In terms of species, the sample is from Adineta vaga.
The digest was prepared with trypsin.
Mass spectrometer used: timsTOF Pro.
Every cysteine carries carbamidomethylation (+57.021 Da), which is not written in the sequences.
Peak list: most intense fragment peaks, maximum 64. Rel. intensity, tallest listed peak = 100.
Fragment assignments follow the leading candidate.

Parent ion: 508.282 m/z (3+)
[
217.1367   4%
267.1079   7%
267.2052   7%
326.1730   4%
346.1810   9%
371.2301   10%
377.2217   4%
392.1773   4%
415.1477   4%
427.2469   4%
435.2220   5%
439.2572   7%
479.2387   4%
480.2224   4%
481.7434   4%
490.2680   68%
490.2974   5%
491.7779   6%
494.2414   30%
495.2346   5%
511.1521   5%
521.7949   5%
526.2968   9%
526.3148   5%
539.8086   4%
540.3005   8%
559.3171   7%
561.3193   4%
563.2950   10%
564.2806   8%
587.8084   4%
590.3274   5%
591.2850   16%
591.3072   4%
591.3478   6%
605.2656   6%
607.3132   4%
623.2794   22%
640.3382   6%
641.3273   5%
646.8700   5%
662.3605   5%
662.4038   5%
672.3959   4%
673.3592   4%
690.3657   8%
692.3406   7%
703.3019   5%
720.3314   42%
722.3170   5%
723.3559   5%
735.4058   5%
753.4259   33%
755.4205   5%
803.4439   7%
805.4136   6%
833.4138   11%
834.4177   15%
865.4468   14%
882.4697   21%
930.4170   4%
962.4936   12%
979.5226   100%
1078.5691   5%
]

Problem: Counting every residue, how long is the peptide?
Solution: It has 13 residues.

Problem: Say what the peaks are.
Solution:
ion	m/z
y4	526.30
y5 +N	640.34
y6 +L	753.43
y6^2+	377.22
y7 +E	882.47
y8 +P	979.52
y8^2+	490.27
y9 +V	1078.57
y9^2+	539.81
b3 +TML	346.18
y3-H2O	371.23
y6-H2O	735.41
y7-NH3	865.45
y8-NH3	962.49
y8-NH3^2+	481.74
b5-H2O	526.31
internal HE	267.11
internal VPE	326.17
internal VPEL	439.26
internal PELNHE	720.33

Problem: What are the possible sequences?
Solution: TMLVVPELNHELK
Estimated probability: 99%
Competing matches: none found

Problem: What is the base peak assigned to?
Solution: m/z 979.5226: y8, the last 8 residues (PELNHELK), charge 1+.

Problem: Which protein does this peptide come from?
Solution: Cytosolic purine 5'-nucleotidase (XAT740_LOCUS5637, A0A813W8Z6, Adineta ricciae), residues 374 to 386 (other genes whose proteins hold it: 15).

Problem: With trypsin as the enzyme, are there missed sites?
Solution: No missed sites.

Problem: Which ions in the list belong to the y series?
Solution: y4, y5, y6, y7, y8 and y9.